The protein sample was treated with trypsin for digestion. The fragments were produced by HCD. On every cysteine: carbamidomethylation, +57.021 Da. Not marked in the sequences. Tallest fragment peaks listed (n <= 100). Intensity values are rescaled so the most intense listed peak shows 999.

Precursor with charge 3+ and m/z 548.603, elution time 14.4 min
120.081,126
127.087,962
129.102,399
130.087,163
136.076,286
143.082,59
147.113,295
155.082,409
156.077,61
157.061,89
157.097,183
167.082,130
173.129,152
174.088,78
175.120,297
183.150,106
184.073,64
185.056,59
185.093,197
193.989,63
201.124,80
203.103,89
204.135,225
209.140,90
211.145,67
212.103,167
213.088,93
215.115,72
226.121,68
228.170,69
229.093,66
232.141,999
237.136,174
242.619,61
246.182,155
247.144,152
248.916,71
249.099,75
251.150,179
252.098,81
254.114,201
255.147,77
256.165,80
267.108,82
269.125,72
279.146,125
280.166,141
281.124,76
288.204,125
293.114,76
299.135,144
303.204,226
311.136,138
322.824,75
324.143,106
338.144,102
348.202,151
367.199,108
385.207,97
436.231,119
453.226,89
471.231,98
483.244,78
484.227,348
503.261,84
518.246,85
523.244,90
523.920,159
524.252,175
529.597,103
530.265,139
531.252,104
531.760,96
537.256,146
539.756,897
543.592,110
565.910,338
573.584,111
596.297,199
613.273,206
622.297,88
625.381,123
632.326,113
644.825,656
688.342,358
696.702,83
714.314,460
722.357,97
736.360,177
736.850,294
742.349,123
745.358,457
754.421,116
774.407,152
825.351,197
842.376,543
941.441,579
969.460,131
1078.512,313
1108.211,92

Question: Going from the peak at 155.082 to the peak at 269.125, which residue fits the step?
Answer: They sit 114.043 apart, and that matches asparagine (N) (residue mass 114.043).

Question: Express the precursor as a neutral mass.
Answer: 1642.787 Da, from (m/z − 1.00728) × 3.

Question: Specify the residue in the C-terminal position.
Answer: Residue: arginine (R).

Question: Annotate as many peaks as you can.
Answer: 175.120 is y1, 232.141 is y2, 174.088 is y3^2+, 484.227 is y4, 242.619 is y4^2+, 613.273 is y5, 714.314 is y6, 842.376 is y7, 941.441 is y8, 471.231 is y8^2+, 1078.512 is y9, 539.756 is y9^2+, 596.297 is y10^2+, 644.825 is y11^2+, 688.342 is y12^2+, 745.358 is y13^2+, 529.597 is y14^3+, 155.082 is b2, 269.125 is b3, 215.115 is y2-NH3, 825.351 is y7-NH3, 736.360 is y13-H2O^2+, 736.850 is y13-NH3^2+, 252.098 is b3-NH3, 338.144 is b4-H2O, 127.087 is a2, 157.097 is internal-SP-CO, 167.082 is internal-SP-H2O, 183.150 is internal-PI-CO, 185.093 is internal-SP, 209.140 is internal-HV-CO, 211.145 is internal-PI, 212.103 is internal-PN, 237.136 is internal-HV, 249.099 is internal-EH-H2O, 251.150 is internal-IH, 267.108 is internal-EH, 281.124 is internal-PNS-H2O, 299.135 is internal-PNS, 348.202 is internal-PIH

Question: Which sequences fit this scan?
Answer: {"GPNSPIHVQTEHDGR": 0.99}